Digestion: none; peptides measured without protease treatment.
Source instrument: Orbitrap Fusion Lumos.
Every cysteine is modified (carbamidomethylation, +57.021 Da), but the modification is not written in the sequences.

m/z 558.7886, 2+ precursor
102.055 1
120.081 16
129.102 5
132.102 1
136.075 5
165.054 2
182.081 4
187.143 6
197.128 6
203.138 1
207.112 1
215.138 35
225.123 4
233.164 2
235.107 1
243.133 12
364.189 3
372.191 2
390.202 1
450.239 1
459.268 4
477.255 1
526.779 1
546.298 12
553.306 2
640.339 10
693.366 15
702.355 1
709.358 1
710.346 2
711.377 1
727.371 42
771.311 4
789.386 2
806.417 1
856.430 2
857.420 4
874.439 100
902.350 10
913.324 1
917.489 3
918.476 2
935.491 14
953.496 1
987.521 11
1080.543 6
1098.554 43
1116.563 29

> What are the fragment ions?
182.081,y(1)
553.306,y(4)
640.339,y(5)
727.371,y(6)
364.189,y(6)^2
874.439,y(7)
987.521,y(8)
243.133,b(2)
390.202,b(3)
935.491,b(8)
709.358,y(6)-H2O
710.346,y(6)-NH3
856.430,y(7)-H2O
857.420,y(7)-NH3
225.123,b(2)-H2O
372.191,b(3)-H2O
702.355,b(6)-H2O
789.386,b(7)-H2O
917.489,b(8)-H2O
102.055,a(1)
215.138,a(2)
1116.563,prec
207.112,int. FS-CO
235.107,int. FS
459.268,int. SRSK
120.081,imm. F
136.075,imm. Y

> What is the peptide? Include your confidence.
ELFSSRSKY, probability 99%

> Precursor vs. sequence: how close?
With a calculated m/z of 558.7878, the error comes to +1.4 ppm.